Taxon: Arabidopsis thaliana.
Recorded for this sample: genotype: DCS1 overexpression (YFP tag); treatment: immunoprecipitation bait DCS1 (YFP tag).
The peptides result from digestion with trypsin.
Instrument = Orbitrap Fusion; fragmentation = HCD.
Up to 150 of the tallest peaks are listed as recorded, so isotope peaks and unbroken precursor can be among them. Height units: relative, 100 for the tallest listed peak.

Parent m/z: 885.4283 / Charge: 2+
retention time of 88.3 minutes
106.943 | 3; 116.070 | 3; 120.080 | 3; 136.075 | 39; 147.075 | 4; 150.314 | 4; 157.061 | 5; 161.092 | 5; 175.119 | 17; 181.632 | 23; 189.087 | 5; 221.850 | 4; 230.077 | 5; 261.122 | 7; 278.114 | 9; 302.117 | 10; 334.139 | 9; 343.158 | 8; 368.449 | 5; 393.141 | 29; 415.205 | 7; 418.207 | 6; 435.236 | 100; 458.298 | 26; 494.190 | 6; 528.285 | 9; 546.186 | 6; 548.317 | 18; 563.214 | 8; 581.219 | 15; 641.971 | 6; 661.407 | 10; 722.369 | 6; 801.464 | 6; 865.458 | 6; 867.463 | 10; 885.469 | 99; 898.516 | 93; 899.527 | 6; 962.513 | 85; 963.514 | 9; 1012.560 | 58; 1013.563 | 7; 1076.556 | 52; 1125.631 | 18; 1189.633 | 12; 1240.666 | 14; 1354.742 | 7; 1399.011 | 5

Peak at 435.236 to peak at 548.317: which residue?
Between the peaks lies a gap of 113.081, matching leucine or isoleucine (L/I), for which the residue mass is 113.084.

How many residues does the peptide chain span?
Its length is 15 residues.

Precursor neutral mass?
Applying (m/z − 1.00728) × 2 yields 1768.842 Da.

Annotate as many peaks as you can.
y1 175.12
y3 435.24
y4 548.32
y5 661.41
y7 865.46
y8 962.51
y9 1076.56
y10 1189.63
b2 189.09
b5 581.22
y3-NH3 418.21
y7-CH4SO 801.46
y8-CH4SO 898.52
y9-CH4SO 1012.56
y11-CH4SO 1240.67
b3-H2O 334.14
b5-H2O 563.21
a2 161.09
int ND 230.08
int PY 261.12
int YN 278.11
int PGM[+15.9949] 302.12
int NDI 343.16
int YND 393.14
int TYND 494.19
int PGM[+15.9949]II 528.29
Y immonium 136.08
y8-CH4SO+i 899.53
y8+i 963.51
y9-CH4SO+i 1013.56

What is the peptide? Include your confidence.
STYNDINPGM[+15.9949]IIPYR
Estimated confidence: 0.99

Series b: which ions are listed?
b2 and b5.

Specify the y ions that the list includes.
y1, y3, y4, y5, y7, y8, y9 and y10.